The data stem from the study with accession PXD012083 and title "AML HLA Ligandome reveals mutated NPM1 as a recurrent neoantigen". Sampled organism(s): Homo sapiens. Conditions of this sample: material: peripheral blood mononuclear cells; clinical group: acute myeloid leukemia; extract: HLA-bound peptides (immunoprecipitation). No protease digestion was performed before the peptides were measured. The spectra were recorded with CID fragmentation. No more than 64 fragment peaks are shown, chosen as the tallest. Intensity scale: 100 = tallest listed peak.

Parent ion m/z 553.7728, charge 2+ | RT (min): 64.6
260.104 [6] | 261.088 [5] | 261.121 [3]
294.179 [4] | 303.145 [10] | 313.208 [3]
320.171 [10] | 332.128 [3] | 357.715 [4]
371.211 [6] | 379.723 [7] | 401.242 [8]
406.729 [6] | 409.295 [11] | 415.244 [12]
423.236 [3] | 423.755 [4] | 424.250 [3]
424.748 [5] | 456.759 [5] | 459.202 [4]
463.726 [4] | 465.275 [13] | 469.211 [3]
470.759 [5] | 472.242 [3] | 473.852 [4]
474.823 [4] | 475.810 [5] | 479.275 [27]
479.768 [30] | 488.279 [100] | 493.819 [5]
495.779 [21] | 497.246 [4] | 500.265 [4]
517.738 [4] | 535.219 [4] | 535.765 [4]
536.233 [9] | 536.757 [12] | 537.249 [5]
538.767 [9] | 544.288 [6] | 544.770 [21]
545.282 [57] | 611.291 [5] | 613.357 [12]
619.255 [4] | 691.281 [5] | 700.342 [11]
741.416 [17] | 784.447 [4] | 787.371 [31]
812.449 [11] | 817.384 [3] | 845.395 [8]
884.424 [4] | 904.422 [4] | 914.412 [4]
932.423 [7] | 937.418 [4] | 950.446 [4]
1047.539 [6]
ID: YRSGFSFSR, confident
Mods: none | Formula: C50H71N15O14 | Calculated monoisotopic mass: 1105.5305 Da | Share of listed intensity explained: 18% | Bonds covered: 6 of 8 | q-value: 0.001 | Protein match: Stabilin-1 (STAB1, Q9NY15)
Assigned peaks:
  303.145 b2-NH3
  320.171 b2
  463.726 y8-NH3++
  472.242 y8++
  544.770 precursor-H2O++
  611.291 b5
  700.342 y6
  787.371 y7
  845.395 b7
  914.412 b8-H2O
  932.423 b8